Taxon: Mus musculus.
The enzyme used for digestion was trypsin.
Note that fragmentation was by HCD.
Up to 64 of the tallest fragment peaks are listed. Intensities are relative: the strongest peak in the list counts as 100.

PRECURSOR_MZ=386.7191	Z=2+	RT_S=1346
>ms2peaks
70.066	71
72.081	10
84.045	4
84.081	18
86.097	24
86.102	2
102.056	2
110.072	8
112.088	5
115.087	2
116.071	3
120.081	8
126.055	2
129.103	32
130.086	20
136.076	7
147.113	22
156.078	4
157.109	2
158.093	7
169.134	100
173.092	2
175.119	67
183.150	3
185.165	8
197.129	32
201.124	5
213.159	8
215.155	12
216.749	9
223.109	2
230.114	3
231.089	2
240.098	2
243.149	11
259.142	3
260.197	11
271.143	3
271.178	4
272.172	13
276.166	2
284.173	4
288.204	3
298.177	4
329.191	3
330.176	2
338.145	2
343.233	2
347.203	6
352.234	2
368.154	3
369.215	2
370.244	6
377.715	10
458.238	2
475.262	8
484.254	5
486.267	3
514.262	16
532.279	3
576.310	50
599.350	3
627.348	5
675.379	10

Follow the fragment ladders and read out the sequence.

From precursor m/z 386.7191 and charge 2+, the neutral mass comes to 771.424 Da.

y ladder, read from the C-terminal end, beginning with water plus a proton (19.018):
y1 175.119: +156.101 = R
y2 276.166: +101.047 = T
y3 347.203: +71.037 = A
y4 475.262: +128.059 = Q
y5 576.310: +101.048 = T
y6 675.379: +99.069 = V
From the last y ion to the whole peptide (MH+): 97.05 = P

b ions: N-terminus first, starting mass one proton (1.007):
b2 197.129: +196.122 = perhaps P + V (order unknown)
b3 298.177: +101.048 = T

The sequence assigned to this spectrum is PVTQATR, and its computed mass is 771.424 Da.

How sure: very strong, 99%
Ions assigned: 70.066 is P immonium | 72.081 is V immonium | 84.045 is Q-17 immonium | 112.088 is R-17 immonium | 157.109 is y1-18 | 158.093 is y1-17 | 169.134 is a2 | 173.092 is int AT | 175.119 is y1 | 197.129 is b2 | 201.124 is int VT | 230.114 is int TQ | 259.142 is y2-17 | 276.166 is y2 | 298.177 is b3 | 329.191 is y3-18 | 330.176 is y3-17 | 347.203 is y3 | 377.715 is p-18^2 | 458.238 is y4-17 | 475.262 is y4 | 576.310 is y5 | 675.379 is y6